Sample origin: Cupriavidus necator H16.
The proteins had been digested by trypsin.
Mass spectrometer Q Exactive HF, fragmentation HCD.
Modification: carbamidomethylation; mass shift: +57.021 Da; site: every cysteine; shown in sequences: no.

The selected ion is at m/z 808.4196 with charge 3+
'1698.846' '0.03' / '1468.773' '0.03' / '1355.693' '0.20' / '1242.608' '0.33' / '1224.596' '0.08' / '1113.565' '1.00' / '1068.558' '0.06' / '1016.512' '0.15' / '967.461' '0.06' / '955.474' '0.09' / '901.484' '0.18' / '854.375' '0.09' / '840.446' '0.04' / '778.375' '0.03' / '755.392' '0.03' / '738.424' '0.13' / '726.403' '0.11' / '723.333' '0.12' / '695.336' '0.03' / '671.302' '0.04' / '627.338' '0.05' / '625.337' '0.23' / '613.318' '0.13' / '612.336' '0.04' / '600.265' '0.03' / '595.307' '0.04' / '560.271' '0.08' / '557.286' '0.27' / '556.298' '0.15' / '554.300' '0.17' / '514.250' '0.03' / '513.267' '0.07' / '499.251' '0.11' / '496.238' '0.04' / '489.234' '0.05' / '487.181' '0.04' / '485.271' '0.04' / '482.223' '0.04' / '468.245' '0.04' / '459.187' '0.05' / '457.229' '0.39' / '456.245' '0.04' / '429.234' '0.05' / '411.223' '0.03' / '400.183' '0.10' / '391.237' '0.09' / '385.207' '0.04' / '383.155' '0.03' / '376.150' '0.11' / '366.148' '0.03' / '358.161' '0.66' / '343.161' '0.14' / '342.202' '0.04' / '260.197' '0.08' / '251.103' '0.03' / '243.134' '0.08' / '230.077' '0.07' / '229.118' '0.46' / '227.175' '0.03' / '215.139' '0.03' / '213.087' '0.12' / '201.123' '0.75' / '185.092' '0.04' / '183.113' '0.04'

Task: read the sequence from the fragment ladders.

The precursor appears at m/z 808.4196 with charge 3+; its neutral mass is 2422.237 Da.

y series, C-terminal end first, starting from the mass of water plus a proton (19.018):
y2 260.197: +241.179 = perhaps K + L/I (order unknown)
y3 391.237: +131.040 = M
y4 554.300: +163.063 = Y
y5 625.337: +71.037 = A
y6 738.424: +113.087 = L/I
y7 901.484: +163.060 = Y
y8 1016.512: +115.028 = D
y9 1113.565: +97.053 = P
y10 1242.608: +129.043 = E
y11 1355.693: +113.085 = L/I
y12 1468.773: +113.080 = L/I
End of the y ladder to MH+: 954.47 = an unread stretch

b ladder, starting at 1.007 for a proton, read from the N-terminus:
b2 229.118: +228.111 = perhaps D + L/I, or E + V, or M + P (order unknown)
b3 358.161: +129.043 = E
b4 457.229: +99.068 = V
b5 556.298: +99.069 = V
b6 613.318: +57.020 = G
b7 726.403: +113.085 = L/I
b8 840.446: +114.043 = N
b9 955.474: +115.028 = D
b10 1068.558: +113.084 = L/I

What the steps support is <228.111>EVVGLNDLLEPDYLAYM<241.179>; they leave the rest open. I and L are not distinguished.

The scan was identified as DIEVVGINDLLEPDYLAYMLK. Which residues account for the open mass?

228.111 Da is DI, whose residues add up to 228.111.
241.179 Da is LK, whose residues add up to 241.179.
Total: 2422.234 Da calculated, 2422.237 Da from the precursor.

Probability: 0.99
Fragment annotation: 185.092 (PD-CO internal), 201.123 (a_2), 213.087 (PD internal), 215.139 (IE-CO internal), 227.175 (LL internal), 229.118 (b_2), 230.077 (ND internal), 243.134 (IE internal), 260.197 (y_2), 342.202 (IEV internal), 343.161 (IND internal), 358.161 (b_3), 366.148 (AYM internal), 376.150 (PDY internal), 385.207 (EVVG internal), 391.237 (y_3), 400.183 (GIND internal), 429.234 (a_4), 456.245 (INDL internal), 457.229 (b_4), 489.234 (PDYL internal), 554.300 (y_4), 556.298 (b_5), 557.286 (y_9(2+)), 560.271 (PDYLA internal), 595.307 (b_6-H2O), 613.318 (b_6), 625.337 (y_5), 723.333 (PDYLAY internal), 726.403 (b_7), 738.424 (y_6), 840.446 (b_8), 901.484 (y_7), 955.474 (b_9), 1016.512 (y_8), 1068.558 (b_10), 1113.565 (y_9), 1224.596 (y_10-H2O), 1242.608 (y_10), 1355.693 (y_11), 1468.773 (y_12)